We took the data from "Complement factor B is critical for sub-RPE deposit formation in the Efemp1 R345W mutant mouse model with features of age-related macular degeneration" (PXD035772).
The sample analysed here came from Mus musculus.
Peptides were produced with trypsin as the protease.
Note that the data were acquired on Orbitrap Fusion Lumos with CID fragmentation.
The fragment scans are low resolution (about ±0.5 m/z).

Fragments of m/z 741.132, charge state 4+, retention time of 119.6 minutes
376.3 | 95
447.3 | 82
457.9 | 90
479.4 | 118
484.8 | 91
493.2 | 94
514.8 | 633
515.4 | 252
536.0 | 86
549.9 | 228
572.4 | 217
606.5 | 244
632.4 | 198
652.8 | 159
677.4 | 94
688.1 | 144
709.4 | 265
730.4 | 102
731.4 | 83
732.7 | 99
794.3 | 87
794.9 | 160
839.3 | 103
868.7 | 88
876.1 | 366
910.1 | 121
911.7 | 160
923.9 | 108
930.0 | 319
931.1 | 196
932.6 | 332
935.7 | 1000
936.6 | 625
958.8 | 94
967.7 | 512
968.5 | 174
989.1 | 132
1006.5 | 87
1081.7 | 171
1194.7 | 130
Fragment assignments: y1 (376.3) | y2 (447.3) | y4 (632.4) | y7 (1006.5) | y8^2+ (572.4) | y12^2+ (794.9) | y13^2+ (876.1) | y14^2+ (932.6) | y15^2+ (989.1) | y17^2+ (1081.7) | b6^2+ (457.9) | b7^2+ (493.2) | b8^2+ (549.9) | b9^2+ (606.5) | b10^2+ (688.1) | b14^2+ (910.1)
Best match: [TMT6plex]-TSRPENAIIYSNNEDFQVGQAK[TMT6plex] with a sodium ion in place of a proton (+21.982 Da); the site is not settled 90%
Taxon: Mus musculus; Observed mass: 2960.499 Da